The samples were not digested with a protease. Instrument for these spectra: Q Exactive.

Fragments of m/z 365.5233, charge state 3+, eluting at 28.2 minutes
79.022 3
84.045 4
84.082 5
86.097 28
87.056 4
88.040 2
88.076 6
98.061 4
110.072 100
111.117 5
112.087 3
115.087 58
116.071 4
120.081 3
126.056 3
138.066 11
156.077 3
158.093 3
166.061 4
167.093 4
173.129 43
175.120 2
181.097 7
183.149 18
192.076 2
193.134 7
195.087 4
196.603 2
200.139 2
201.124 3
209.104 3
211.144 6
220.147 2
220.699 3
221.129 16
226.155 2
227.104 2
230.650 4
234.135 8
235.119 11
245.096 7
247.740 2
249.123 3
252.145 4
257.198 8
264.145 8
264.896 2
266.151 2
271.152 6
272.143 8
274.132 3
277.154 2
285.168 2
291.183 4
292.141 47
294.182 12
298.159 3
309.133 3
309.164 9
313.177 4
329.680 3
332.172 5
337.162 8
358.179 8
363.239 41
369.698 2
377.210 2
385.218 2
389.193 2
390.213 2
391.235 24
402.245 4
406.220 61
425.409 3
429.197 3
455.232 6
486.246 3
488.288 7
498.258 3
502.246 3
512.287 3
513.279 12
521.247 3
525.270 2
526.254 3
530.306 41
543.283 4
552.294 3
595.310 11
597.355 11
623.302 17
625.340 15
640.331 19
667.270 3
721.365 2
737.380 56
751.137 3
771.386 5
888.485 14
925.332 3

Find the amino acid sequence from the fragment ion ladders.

Neutral precursor mass: 1093.548 Da, from m/z 365.5233 at charge 3+.

y series, read from the C-terminus, starting from water plus a proton (19.018):
y1 115.087: +96.069 = P with the terminal -0.98
y2 252.145: +137.058 = H
y3 309.164: +57.019 = G
y4 406.220: +97.056 = P
y5 543.283: +137.063 = H
y6 640.331: +97.048 = P
y7 737.380: +97.049 = P
Delta mass, final y ion to intact peptide (MH+): 357.18 = a gap, left open

b ladder, starting at 1.007 for a proton, read from the N-terminus:
b2 245.096: +244.089 = a gap consistent with D + E, or M(+15.99) + P
b3 358.179: +113.083 = L/I
b4 455.232: +97.053 = P
b5 552.294: +97.062 = P

These steps get as far as {244.089}LPPHPGHP-(amid), leaving the gaps open. Read L as L or I.

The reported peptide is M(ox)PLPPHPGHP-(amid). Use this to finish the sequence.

244.089 Da is M(ox)P, whose residues add up to 244.088.
The peptide's calculated mass is 1093.549 Da.

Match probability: 0.99
Matched peaks:
mz,ion
86.097,imm L/I
110.072,imm H
115.087,y1
181.097,b2-CH4SO
234.135,y2-H2O
245.096,b2
252.145,y2
272.143,y5++
292.141,HPG internal
294.182,b3-CH4SO
309.164,y3
332.172,PPH internal
358.179,b3
389.193,PHPG internal
391.235,b4-CH4SO
406.220,y4
429.197,HPGH internal
455.232,b4
486.246,PPHPG internal
488.288,b5-CH4SO
526.254,PHPGH internal
543.283,y5
552.294,b5
623.302,PPHPGH internal
640.331,y6
737.380,y7